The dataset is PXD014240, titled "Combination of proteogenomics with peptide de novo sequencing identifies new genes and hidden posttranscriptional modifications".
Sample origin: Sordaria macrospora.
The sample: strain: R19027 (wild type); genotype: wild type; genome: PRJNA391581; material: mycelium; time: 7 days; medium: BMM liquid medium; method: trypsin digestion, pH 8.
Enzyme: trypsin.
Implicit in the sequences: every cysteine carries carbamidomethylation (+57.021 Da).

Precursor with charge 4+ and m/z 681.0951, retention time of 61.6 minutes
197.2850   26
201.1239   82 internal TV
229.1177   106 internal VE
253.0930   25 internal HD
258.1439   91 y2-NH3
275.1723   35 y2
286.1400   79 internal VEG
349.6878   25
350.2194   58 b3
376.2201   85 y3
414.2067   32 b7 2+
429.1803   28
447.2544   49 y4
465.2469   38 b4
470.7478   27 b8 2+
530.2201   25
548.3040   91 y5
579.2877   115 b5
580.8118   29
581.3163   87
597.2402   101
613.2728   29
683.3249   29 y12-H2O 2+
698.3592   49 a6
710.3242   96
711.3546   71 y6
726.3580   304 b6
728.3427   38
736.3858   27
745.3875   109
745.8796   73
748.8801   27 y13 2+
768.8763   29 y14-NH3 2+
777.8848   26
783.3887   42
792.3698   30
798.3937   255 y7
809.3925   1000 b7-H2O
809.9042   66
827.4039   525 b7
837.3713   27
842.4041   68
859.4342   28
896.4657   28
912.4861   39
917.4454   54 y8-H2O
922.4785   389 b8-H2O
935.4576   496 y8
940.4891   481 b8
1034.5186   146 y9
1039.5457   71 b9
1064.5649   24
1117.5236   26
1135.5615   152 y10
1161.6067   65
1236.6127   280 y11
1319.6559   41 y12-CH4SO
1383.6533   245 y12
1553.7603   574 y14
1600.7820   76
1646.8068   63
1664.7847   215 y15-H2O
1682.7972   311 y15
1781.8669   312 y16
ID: VIHDNFTIVEGLM[Oxidation]TTVHSYTATQK (prob. 99%)
Modified residues: oxidation on M13
Mass error: +1.2 ppm
Share of listed intensity explained: 84%
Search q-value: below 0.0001
From protein: Glyceraldehyde-3-phosphate dehydrogenase (GPD, Q8WZN0)
Position in protein: 162-185
Observed mass: 2720.351 Da